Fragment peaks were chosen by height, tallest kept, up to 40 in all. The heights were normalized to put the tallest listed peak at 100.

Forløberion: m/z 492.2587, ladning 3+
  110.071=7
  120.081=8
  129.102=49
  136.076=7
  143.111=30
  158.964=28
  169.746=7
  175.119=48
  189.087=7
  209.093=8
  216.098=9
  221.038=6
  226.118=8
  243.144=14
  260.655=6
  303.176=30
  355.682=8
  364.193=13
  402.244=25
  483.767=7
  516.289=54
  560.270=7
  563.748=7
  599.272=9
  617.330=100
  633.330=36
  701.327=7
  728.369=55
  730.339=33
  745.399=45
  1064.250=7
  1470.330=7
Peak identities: 175.119 -> y1, 303.176 -> y2, 402.244 -> y3, 516.289 -> y4, 617.330 -> y5, 745.399 -> y6, 243.144 -> b2, 560.270 -> b5, 728.369 -> y6-NH3, 364.193 -> y6-H2O++, 226.118 -> b2-NH3, 599.272 -> b6-H2O, 189.087 -> ST internal, 216.098 -> TN internal
Candidate sequences:
1. NKSTEGLQTNVQR | high
Modifications: none
Molecular formula: C59H103N21O23
Precursor error: +0.5 ppm
Matched intensity: 61%
Backbone bonds with an ion: 8 of 12
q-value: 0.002
Measured neutral mass: 1473.754 Da
Order not shown by the fragments: N1-K2, S3-E5, G6-L7

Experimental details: The analysed material came from Xenopus laevis. For digestion, trypsin was used. Data acquired on Q Exactive.